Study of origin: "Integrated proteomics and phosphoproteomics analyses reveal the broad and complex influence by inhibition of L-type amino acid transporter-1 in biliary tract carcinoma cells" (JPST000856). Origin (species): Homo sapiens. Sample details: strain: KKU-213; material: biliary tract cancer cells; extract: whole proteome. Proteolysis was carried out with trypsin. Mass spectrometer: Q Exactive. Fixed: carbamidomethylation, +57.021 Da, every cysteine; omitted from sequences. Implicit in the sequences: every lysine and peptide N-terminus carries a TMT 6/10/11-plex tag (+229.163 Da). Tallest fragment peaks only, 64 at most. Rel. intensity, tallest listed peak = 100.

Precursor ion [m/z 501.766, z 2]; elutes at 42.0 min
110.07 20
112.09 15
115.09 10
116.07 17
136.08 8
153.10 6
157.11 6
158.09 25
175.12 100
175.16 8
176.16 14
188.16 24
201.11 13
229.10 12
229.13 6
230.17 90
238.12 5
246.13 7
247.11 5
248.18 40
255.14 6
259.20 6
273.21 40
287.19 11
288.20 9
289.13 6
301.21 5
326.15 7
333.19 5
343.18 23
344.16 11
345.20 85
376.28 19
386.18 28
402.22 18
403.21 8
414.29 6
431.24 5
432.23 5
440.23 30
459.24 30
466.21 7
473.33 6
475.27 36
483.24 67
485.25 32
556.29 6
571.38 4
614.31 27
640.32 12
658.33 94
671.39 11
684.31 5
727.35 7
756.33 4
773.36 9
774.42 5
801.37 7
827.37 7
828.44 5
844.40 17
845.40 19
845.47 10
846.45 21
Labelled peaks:
mz,ion
175.12,y1 +R
403.21,y3 +PM
658.33,y6 +GTP
345.20,b1 +N(deam)
402.22,b2 +G
157.11,y1-H2O
158.09,y1-NH3
289.13,y2-NH3
386.18,y3-NH3
483.24,y4-NH3
640.32,y6-H2O
485.25,b3-H2O
475.27,a3
201.11,int PM-CO
229.10,int PM
326.15,int PPM
112.09,immonium R-NH3
230.17,whole tag
Leading candidate: N(deam)GTPPMR (95%)
Modifications: deamidation on N1
Calculated mass: 1001.5167 Da
Intensity explained: 54%
Bonds covered: 4 of 6
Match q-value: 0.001
Precursor neutral mass: 1001.517 Da